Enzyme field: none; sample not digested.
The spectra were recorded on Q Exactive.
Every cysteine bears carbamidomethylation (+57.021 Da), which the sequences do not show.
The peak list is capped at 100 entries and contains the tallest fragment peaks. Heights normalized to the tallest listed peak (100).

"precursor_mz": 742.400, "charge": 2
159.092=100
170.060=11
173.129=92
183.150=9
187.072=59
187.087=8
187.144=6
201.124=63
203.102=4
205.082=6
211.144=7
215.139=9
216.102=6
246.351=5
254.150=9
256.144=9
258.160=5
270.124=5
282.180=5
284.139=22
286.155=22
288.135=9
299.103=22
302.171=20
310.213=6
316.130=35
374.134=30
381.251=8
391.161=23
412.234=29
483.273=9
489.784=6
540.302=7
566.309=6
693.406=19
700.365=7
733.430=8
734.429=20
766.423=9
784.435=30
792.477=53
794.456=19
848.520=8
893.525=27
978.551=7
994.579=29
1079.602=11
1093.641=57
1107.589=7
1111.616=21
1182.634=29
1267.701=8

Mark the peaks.
205.082 -> y2+ +EG, 391.161 -> y3+ +W, 700.365 -> y6+ +PIV, 1182.634 -> y10+, 201.124 -> b2+ +TV, 302.171 -> b3+ +T, 784.435 -> b7+, 994.579 -> b9+ +PI, 1093.641 -> b10+ +V, 187.072 -> y2-H2O+, 766.423 -> b7-H2O+, 173.129 -> a2+, 183.150 -> internal-PI-CO, 211.144 -> internal-PI, 256.144 -> internal-PW-CO, 258.160 -> internal-VW-CO, 282.180 -> internal-API, 284.139 -> internal-PW, 286.155 -> internal-VW, 288.135 -> internal-WE-CO, 310.213 -> internal-PIV, 316.130 -> internal-WE, 381.251 -> internal-APIV, 412.234 -> internal-PWK, 483.273 -> internal-PWKA, 693.406 -> internal-PWKAPI, 159.092 -> imm(W)

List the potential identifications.
1. TVTPWKAPIVWEG, firm, 99%

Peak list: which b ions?
b2, b3, b7, b9 and b10.

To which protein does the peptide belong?
N-acetyllactosaminide alpha-1,3-galactosyltransferase (Ggta1, P23336, Mus musculus), residues 125 to 137.

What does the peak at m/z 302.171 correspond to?
Peak at m/z 302.171, assigned b3+: the first 3 residues (TVT), charge 1+.

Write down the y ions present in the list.
y2, y3, y6 and y10.